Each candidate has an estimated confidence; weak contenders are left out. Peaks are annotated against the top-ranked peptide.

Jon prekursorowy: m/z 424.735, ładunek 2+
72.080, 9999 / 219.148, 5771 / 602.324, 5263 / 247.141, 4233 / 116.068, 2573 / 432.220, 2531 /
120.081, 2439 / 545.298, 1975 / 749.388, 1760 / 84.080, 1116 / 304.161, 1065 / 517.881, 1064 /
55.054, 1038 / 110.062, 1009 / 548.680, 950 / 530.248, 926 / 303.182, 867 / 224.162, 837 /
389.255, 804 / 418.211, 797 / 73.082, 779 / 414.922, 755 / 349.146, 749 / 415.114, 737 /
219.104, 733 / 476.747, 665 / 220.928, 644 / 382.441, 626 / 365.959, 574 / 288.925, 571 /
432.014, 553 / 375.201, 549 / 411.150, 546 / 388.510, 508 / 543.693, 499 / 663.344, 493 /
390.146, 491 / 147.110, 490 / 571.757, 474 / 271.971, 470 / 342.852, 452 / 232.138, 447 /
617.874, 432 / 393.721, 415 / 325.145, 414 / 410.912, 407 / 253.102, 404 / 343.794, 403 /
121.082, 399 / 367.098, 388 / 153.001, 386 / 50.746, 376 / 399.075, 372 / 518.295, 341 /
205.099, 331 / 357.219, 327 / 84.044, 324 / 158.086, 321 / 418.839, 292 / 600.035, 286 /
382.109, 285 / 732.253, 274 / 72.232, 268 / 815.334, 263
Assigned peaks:
72.08,Imm-V
73.08,Imm-V isotope
84.04,Imm-E-H2O
120.08,Imm-F
219.15,a(2)
232.14,y(2)
247.14,b(2)
303.18,y(3)
304.16,b(3)
375.20,y(7)++
432.22,y(4)
545.30,y(5)
602.32,y(6)
749.39,y(7)
Assignment: VFGLEAGR
Assignment confidence: near certain
Modified residues: none; Elemental formula: C38H61N11O11; Calculated mass: 847.4552 Da; Bond coverage: 6 of 7; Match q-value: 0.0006; Organism: Haloferax mediterranei; Observed mass: 847.455 Da; Order not shown by the fragments: G7-R8

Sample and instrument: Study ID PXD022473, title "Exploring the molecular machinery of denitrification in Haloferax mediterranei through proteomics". This one is from Haloferax mediterranei ATCC 33500. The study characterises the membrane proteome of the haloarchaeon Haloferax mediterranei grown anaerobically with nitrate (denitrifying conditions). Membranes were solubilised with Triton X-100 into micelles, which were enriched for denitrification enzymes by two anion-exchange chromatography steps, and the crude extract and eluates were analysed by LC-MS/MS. Sample conditions: strain: R-4 (ATCC 33500); material: membrane fraction (detergent micelles); genotype: wild type; treatment: anaerobic with 50 mM nitrate (denitrifying); time: 6 days anaerobic incubation; medium: 20% salt water with 0.5% yeast extract; extract: Triton X-100 solubilised membrane proteins; method: reversed-phase peptide LC, positive ESI QTOF, Auto MS/MS. Digestion protease: trypsin. The peptide ions were fragmented by CID.